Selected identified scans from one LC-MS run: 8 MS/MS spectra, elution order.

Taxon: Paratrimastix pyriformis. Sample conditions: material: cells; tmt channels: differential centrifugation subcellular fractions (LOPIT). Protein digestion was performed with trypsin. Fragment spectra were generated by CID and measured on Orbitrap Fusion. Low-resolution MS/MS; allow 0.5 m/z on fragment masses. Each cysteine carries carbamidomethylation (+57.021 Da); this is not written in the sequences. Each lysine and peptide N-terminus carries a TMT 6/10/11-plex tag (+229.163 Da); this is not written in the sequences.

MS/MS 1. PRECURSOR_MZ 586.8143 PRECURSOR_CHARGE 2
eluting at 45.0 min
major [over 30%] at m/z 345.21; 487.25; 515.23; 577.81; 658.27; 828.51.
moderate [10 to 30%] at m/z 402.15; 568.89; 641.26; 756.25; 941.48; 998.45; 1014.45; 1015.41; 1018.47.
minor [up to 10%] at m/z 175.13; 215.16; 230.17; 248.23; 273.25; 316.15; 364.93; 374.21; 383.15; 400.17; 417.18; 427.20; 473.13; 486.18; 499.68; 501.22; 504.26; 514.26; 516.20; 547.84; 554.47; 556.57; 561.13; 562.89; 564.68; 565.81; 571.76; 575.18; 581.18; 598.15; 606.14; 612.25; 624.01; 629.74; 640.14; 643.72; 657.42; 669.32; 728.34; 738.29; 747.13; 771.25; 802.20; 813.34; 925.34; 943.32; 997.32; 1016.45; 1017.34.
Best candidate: DGLPGSGQGR
Estimated confidence: secure
Next best: -
Formula: C45[13C]4H82N15[15N]O17; Calculated monoisotopic mass: 1171.6148 Da; Protein match: Short chain dehydrogenase (PAPYR_5046, A0ABQ8UIF2); Residues: 77-86
Peak annotations:
m/z 175.13: y1
m/z 345.21: b1
m/z 374.21: a2
m/z 400.17: y4-NH3
m/z 402.15: b2
m/z 417.18: y4
m/z 486.18: y5-H2O
m/z 487.25: a3
m/z 504.26: y5
m/z 515.23: b3
m/z 516.20: b3 M+1
m/z 561.13: y6
m/z 577.81: prec-H2O(2+)
m/z 612.25: b4
m/z 641.26: y7-NH3
m/z 658.27: y7
m/z 669.32: b5
m/z 728.34: a6
m/z 738.29: b6-H2O
m/z 756.25: b6
m/z 813.34: b7
m/z 828.51: y9
m/z 941.48: b8
m/z 998.45: b9

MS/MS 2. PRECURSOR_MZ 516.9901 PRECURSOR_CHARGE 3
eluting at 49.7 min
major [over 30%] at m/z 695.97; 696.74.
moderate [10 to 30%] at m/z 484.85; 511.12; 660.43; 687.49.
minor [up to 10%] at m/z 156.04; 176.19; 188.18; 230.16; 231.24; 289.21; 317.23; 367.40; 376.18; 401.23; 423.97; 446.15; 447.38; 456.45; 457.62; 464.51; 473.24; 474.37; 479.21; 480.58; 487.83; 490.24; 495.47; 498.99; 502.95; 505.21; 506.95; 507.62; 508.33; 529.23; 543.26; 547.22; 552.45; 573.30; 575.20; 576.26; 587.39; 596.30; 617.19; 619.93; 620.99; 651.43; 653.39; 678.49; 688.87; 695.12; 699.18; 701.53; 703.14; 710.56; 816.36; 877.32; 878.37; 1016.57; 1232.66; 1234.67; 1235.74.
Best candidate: SEEQLKK
Estimated confidence: secure
Next best: -
Formula: C60[13C]12H124N13[15N]3O20; Calculated monoisotopic mass: 1547.9491 Da
Peak annotations:
m/z 376.18: y1
m/z 423.97: y3(2+)
m/z 446.15: b2
m/z 487.83: y4(2+)
m/z 511.12: prec-H2O(3+)
m/z 552.45: y5(2+)
m/z 575.20: b3
m/z 576.26: b3 M+1
m/z 587.39: b6(2+)
m/z 617.19: y6(2+)

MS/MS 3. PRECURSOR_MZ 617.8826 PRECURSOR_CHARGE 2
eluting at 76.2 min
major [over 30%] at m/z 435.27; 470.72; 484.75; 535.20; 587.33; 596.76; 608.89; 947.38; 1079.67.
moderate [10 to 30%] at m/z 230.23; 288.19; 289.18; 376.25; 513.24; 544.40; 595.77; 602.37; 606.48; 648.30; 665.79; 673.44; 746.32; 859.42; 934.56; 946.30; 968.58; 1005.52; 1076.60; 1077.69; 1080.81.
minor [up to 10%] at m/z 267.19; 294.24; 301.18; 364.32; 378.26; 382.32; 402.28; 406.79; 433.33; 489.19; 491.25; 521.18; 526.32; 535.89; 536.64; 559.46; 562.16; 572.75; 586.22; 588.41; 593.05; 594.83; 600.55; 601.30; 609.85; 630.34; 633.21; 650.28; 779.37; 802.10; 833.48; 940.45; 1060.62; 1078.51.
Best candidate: ATCALLK
Estimated confidence: probable
Next best: -
Formula: C49[13C]8H101N11[15N]2O14S; Calculated monoisotopic mass: 1233.7521 Da; Protein match: Dynein heavy chain 17 (PAPYR_7802, A0ABQ8UEL3); Residues: 1239-1245
Peak annotations:
m/z 301.18: b1
m/z 376.25: y1
m/z 402.28: b2
m/z 489.19: y2
m/z 544.40: b3-H2O
m/z 562.16: b3
m/z 602.37: y3
m/z 608.89: prec-H2O(2+)
m/z 633.21: b4
m/z 673.44: y4
m/z 746.32: b5
m/z 833.48: y5
m/z 859.42: b6
m/z 934.56: y6

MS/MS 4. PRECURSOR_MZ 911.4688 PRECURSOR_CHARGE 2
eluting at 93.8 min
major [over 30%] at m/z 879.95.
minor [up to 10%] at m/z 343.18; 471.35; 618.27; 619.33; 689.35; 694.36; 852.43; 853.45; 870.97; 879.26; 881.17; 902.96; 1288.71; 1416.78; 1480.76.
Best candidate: IGAFAYM(+15.99)ECSAK
Estimated confidence: probable
Next best: -
Formula: C75[13C]8H130N16[15N]2O23S2; Calculated monoisotopic mass: 1820.9207 Da; Protein match: Rho-related protein racB (PAPYR_7074, A0ABQ8UFD9); Residues: 139-150
Peak annotations:
m/z 343.18: b1
m/z 471.35: b3
m/z 689.35: b5
m/z 694.36: y4
m/z 852.43: b6

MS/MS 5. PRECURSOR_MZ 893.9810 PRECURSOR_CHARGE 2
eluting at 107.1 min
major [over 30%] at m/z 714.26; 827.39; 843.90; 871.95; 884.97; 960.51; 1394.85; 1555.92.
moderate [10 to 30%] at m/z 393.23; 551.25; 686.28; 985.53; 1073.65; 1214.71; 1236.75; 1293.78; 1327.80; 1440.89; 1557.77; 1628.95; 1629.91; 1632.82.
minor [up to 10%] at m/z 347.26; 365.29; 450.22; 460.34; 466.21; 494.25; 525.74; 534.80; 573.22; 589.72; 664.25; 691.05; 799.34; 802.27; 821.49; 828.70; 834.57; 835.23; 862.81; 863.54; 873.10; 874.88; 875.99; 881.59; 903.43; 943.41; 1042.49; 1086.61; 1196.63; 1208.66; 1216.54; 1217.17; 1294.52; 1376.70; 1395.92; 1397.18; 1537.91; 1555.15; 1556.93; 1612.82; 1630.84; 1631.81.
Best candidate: YTGYIGTTQLLDGR
Estimated confidence: secure
Next best: -
Formula: C77[13C]4H128N19[15N]O25; Calculated monoisotopic mass: 1785.9464 Da; Protein match: TM2 domain-containing protein (PAPYR_5577, A0ABQ8UH91); Residues: 27-40
Peak annotations:
m/z 347.26: y3
m/z 365.29: a1
m/z 393.23: b1
m/z 460.34: y4
m/z 466.21: a2
m/z 494.25: b2
m/z 551.25: b3
m/z 686.28: a4
m/z 714.26: b4
m/z 827.39: b5
m/z 884.97: prec-H2O(2+)
m/z 903.43: y8
m/z 960.51: y9
m/z 985.53: b7
m/z 1073.65: y10
m/z 1086.61: b8
m/z 1196.63: b9-H2O
m/z 1214.71: b9
m/z 1236.75: y11
m/z 1293.78: y12
m/z 1327.80: b10
m/z 1376.70: y13-H2O
m/z 1394.85: y13
m/z 1395.92: y13 M+1
m/z 1440.89: b11
m/z 1537.91: b12-H2O
m/z 1555.92: b12
m/z 1556.93: b12 M+1
m/z 1612.82: b13

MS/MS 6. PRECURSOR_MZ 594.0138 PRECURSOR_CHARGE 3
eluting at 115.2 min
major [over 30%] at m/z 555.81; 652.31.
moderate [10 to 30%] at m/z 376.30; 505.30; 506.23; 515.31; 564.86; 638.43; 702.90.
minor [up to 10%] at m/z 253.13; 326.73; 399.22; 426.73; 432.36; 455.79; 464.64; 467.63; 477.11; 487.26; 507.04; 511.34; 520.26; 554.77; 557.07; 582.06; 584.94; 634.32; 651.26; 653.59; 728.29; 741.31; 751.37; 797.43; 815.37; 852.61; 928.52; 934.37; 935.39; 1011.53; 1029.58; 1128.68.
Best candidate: LNEAASITVFEK
Estimated confidence: secure
Next best: -
Formula: C75[13C]8H136N16[15N]2O24; Calculated monoisotopic mass: 1779.0184 Da; Protein match: Coenzyme A disulfide reductase (PAPYR_10563, A0ABQ8U5N0); Residues: 27-38
Peak annotations:
m/z 376.30: y1
m/z 426.73: y5(2+)
m/z 455.79: b7-H2O(2+)
m/z 464.64: b7(2+)
m/z 505.30: y2
m/z 515.31: b8(2+)
m/z 555.81: b9-H2O(2+)
m/z 564.86: b9(2+)
m/z 634.32: y3-H2O
m/z 638.43: b10(2+)
m/z 652.31: y3
m/z 653.59: y10-H2O(2+)
m/z 702.90: b11(2+)
m/z 751.37: y4
m/z 797.43: b6-H2O
m/z 852.61: y5
m/z 928.52: b7
m/z 1029.58: b8
m/z 1128.68: b9

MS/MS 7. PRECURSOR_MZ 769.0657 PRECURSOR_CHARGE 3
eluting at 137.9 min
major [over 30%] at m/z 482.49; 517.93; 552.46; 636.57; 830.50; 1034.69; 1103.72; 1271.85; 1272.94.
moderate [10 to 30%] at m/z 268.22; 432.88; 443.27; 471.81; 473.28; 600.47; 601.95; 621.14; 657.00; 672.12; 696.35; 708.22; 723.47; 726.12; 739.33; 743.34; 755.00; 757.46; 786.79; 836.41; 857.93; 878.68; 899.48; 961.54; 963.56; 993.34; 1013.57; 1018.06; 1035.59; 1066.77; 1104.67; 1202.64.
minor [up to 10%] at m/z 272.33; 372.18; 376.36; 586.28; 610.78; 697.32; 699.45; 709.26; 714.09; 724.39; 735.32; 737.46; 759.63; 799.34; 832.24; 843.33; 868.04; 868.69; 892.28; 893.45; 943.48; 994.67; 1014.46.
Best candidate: TLAQQNGAWLDGLSDSLMR
Estimated confidence: probable
Next best: -
Formula: C96[13C]4H162N27[15N]O32S; Calculated monoisotopic mass: 2304.1735 Da; Protein match: E3 ubiquitin-protein ligase (PAPYR_3188, A0ABQ8UN07); Residues: 296-314
Peak annotations:
m/z 600.47: b9(2+)
m/z 621.14: y5
m/z 657.00: b10(2+)
m/z 708.22: y6
m/z 709.26: y6 M+1
m/z 799.34: b13(2+)
m/z 832.24: y15(2+)
m/z 843.33: b14(2+)
m/z 878.68: y8
m/z 993.34: y9
m/z 1013.57: b8
m/z 1014.46: b8 M+1

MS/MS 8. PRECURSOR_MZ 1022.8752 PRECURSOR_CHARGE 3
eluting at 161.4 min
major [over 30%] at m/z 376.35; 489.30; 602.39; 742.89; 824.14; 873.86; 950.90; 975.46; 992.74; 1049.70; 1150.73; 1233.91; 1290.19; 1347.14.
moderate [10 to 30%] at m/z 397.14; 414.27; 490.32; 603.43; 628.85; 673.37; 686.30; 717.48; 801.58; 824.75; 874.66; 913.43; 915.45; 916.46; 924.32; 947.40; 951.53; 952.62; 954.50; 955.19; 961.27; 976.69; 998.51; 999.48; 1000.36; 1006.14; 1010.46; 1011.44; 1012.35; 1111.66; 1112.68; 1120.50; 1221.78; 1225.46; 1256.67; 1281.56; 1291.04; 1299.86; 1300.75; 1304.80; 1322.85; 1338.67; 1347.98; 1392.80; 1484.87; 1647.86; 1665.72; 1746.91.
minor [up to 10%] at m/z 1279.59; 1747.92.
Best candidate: ALPASSEIIGMDFCQGMLDQAIIK
Estimated confidence: probable
Next best: -
Formula: C129[13C]8H226N30[15N]2O40S3; Calculated monoisotopic mass: 3065.6005 Da; Protein match: 2-methoxy-6-polyprenyl-1,4-benzoquinol methylase, mitochondrial (PAPYR_10010, A0ABQ8U9K7); Residues: 136-159
Peak annotations:
m/z 376.35: y1
m/z 414.27: b2
m/z 489.30: y2
m/z 490.32: y2 M+1
m/z 602.39: y3
m/z 603.43: y3 M+1
m/z 673.37: y4
m/z 801.58: y5
m/z 998.51: b8
m/z 1010.46: b17-H2O(2+)
m/z 1111.66: b9
m/z 1150.73: b10-H2O
m/z 1299.86: b11